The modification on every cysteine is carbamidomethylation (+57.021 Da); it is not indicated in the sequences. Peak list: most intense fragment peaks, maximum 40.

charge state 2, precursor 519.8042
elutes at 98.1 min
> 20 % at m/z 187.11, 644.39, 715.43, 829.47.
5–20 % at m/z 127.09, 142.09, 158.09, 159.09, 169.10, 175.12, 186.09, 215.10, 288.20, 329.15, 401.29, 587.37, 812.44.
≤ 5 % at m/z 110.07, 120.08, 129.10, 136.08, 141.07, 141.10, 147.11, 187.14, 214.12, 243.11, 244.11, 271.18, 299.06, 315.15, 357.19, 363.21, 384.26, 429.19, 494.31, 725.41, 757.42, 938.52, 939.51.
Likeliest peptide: unknown
Measured neutral mass: 1037.594 Da

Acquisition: Sample from Candida albicans. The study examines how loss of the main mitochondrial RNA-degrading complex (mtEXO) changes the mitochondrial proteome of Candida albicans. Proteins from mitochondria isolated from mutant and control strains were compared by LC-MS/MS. Experimental condition: material: isolated mitochondria; extract: FASP trypsin digest. The digest was prepared with trypsin. Run on LTQ Orbitrap Elite, fragmented with HCD.